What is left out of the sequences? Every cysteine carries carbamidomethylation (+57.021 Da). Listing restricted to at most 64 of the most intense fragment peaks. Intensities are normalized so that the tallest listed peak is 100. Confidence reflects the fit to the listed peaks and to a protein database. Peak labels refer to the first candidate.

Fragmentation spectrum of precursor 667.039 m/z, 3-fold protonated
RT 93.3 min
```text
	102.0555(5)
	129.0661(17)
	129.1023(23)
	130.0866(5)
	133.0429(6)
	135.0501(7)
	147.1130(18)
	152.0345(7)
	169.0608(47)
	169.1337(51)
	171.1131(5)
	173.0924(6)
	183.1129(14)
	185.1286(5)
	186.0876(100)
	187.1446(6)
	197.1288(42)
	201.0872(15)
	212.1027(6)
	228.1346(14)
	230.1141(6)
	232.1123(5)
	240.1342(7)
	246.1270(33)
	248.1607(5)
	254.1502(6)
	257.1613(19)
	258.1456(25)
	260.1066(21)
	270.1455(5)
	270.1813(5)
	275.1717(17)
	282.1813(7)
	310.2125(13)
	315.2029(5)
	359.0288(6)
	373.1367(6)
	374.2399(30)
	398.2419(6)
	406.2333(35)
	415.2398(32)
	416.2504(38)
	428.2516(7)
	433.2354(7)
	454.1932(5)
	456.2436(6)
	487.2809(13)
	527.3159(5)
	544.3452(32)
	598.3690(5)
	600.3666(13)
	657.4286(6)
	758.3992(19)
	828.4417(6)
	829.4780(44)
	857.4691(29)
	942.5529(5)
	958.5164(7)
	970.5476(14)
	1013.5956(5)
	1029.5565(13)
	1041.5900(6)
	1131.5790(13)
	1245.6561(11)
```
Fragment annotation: {"829.4780": "y8", "406.2333": "y8-18^2", "544.3452": "y5", "415.2398": "y8^2", "374.2399": "y3", "857.4691": "b8", "258.1456": "y2-17", "129.1023": "y1-18", "758.3992": "b7", "257.1613": "y2-18", "147.1130": "y1", "129.0661": "b2", "275.1717": "y2", "970.5476": "b9", "1029.5565": "y10", "958.5164": "y9", "230.1141": "b3", "1041.5900": "b10", "373.1367": "internal-AEGD", "212.1027": "b3-18", "398.2419": "internal-GIVQ", "657.4286": "y6", "133.0429": "imm C(cam)", "598.3690": "b6", "102.0555": "imm E", "1013.5956": "a10", "942.5529": "a9", "270.1813": "internal-GIV", "130.0866": "y1-17", "527.3159": "y5-17"}
Possible identities: {"AGTIVRCVIAEGDLGIVQK": "99%"}
PTMs: only the fixed ones | Chemical formula: C86H151N25O27S | Calculated monoisotopic mass: 1998.0932 Da | From protein: 3'(2'),5'-bisphosphate nucleotidase 1 (Bpnt1, Q9Z0S1) | Precursor neutral mass: 1998.095 Da | Stretches of unproven order: A1-G2, I4-R6, G12-D13, G15-I16

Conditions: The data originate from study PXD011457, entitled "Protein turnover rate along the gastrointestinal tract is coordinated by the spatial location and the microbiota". The sample was sourced from Mus musculus. The study measures protein turnover and expression of intestinal epithelial cell proteins in mice by in vivo stable isotope labelling over time. Five intestinal segments are compared, and germ-free mice are compared with conventionally raised mice. Conditions of this sample: fraction: SAX fraction pH 11. The protein sample was treated with trypsin for digestion. Peptide fragmentation: HCD.